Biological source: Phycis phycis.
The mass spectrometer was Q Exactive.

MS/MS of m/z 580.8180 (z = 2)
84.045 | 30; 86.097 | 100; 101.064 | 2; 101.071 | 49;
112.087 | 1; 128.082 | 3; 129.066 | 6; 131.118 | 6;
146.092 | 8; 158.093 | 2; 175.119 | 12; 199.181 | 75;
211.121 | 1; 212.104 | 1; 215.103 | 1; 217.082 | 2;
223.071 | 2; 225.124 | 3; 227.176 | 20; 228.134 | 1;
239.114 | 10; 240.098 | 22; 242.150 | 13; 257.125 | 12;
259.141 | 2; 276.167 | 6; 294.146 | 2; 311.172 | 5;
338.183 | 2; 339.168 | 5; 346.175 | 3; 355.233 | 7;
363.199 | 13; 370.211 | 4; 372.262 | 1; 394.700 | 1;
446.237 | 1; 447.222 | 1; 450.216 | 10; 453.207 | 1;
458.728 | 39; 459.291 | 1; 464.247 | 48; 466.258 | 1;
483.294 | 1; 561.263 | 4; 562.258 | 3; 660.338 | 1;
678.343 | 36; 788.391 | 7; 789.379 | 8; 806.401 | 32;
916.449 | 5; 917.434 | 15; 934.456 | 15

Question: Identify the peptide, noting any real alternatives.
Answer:
  LLQQVN[Deamidated]TSTR (high)

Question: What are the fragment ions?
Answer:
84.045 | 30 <Imm-Q-NH3>; 86.097 | 100 <Imm-L/I>; 101.064 | 2 <?>; 101.071 | 49 <Imm-Q>;
112.087 | 1 <Imm-R-NH3>; 128.082 | 3 <?>; 129.066 | 6 <?>; 131.118 | 6 <?>;
146.092 | 8 <?>; 158.093 | 2 <y(1)-NH3>; 175.119 | 12 <y(1)>; 199.181 | 75 <a(2)>;
211.121 | 1 <?>; 212.104 | 1 <?>; 215.103 | 1 <internal VN[Deamidated]>; 217.082 | 2 <internal N[Deamidated]T>;
223.071 | 2 <?>; 225.124 | 3 <?>; 227.176 | 20 <b(2)>; 228.134 | 1 <internal QV>;
239.114 | 10 <?>; 240.098 | 22 <?>; 242.150 | 13 <internal LQ>; 257.125 | 12 <internal QQ>;
259.141 | 2 <y(2)-NH3>; 276.167 | 6 <y(2)>; 294.146 | 2 <?>; 311.172 | 5 <?>;
338.183 | 2 <?>; 339.168 | 5 <?>; 346.175 | 3 <y(3)-NH3>; 355.233 | 7 <b(3)>;
363.199 | 13 <y(3)>; 370.211 | 4 <internal LQQ>; 372.262 | 1 <?>; 394.700 | 1 <y(7)-H2O 2+>;
446.237 | 1 <y(4)-H2O>; 447.222 | 1 <y(4)-NH3>; 450.216 | 10 <?>; 453.207 | 1 <?>;
458.728 | 39 <y(8)-H2O 2+>; 459.291 | 1 <?>; 464.247 | 48 <y(4)>; 466.258 | 1 <?>;
483.294 | 1 <b(4)>; 561.263 | 4 <y(5)-H2O>; 562.258 | 3 <?>; 660.338 | 1 <y(6)-H2O>;
678.343 | 36 <y(6)>; 788.391 | 7 <y(7)-H2O>; 789.379 | 8 <y(7)-NH3>; 806.401 | 32 <y(7)>;
916.449 | 5 <y(8)-H2O>; 917.434 | 15 <y(8)-NH3>; 934.456 | 15 <y(8)>